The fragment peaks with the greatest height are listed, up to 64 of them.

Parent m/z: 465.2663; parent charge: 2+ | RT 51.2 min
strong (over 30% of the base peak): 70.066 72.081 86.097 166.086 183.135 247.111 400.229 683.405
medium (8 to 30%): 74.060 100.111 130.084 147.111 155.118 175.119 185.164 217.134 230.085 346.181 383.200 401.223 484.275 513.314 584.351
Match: VM(ox)VALPGAR [high]
Modified residues: oxidation on M2; Molecular formula: C40H72N12O11S; Monoisotopic mass: 928.5164 Da; Bonds covered: 5 of 8; From protein: Phenylalanine--tRNA ligase beta subunit (pheT, Q97S34); Taxon: Streptococcus pneumoniae; Observed mass: 928.518 Da
Fragment ions: V immonium 72.081; L/I immonium 86.097; b(2) 247.111; y(4) 400.229; P immonium 70.066; y(6) 584.351; y(4)-NH3 383.200; y(1) 175.119; b(3) 346.181; y(5) 513.314

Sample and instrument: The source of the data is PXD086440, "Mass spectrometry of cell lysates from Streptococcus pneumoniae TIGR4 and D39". Organisms in this study: Streptococcus pneumoniae TIGR4 and Streptococcus pneumoniae D39. Protease used: trypsin. Data acquired on Q Exactive HF.